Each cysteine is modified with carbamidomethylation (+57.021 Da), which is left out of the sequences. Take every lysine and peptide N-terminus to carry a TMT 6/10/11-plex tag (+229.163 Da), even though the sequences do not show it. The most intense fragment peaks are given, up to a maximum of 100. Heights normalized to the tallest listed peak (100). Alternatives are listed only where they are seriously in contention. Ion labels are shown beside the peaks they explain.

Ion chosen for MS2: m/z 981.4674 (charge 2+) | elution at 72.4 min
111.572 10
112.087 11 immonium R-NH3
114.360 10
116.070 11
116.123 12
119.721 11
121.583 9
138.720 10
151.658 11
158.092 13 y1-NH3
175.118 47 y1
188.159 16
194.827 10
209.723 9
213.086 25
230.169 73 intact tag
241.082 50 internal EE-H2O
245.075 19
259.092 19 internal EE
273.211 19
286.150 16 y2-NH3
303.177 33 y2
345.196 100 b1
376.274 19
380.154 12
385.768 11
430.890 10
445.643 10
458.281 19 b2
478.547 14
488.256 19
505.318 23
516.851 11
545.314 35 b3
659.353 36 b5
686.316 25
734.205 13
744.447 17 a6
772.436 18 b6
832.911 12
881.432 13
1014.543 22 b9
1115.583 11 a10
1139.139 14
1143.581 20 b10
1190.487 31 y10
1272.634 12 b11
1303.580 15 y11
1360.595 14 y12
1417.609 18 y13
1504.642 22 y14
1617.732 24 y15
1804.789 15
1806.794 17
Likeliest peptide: DLSGGLGGQEEEEEQR
How sure: 0.99
Modified residues: only the fixed ones; Precursor mass error: +1.3 ppm; Intensity explained: 62%; Bonds covered: 11 of 15; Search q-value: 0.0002; Taxon: Homo sapiens; Residues whose order the peaks leave open: G7-Q9

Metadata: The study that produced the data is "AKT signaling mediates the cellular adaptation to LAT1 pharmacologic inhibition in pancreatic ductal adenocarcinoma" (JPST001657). Biological source: Homo sapiens. Sample details: strain: MIA PaCa-2; material: cells. Proteins were digested with trypsin. The peptides were measured on Q Exactive.